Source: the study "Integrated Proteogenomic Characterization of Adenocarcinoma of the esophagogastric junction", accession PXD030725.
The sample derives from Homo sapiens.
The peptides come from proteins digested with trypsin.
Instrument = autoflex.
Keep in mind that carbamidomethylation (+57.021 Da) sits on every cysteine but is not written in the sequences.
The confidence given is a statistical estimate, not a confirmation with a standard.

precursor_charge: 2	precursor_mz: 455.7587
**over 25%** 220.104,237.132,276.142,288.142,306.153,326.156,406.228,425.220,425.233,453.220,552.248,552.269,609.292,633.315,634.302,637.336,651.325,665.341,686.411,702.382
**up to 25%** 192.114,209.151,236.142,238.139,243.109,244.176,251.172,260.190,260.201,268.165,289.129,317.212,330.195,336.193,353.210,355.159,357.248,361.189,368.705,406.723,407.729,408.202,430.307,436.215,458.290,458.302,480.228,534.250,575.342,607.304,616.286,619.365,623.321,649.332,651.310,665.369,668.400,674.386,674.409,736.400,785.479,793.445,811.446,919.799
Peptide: VHS[Dehydrated]FPTLK
How sure: highly likely
Molecular formula: C44H67N11O10
Theoretical neutral mass: 909.5072 Da
Explained intensity: 31%
Backbone bonds with an ion: 5 of 7
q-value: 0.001
Peak assignments:
y(2) 260.201
y(4) 458.302
y(6) 674.386
y(7) 811.446
y(7)++ 406.228
b(2) 237.132
b(3) 306.153
b(4) 453.220
b(6) 651.325
y(7)-H2O 793.445
b(3)-H2O 288.142
b(6)-H2O 633.315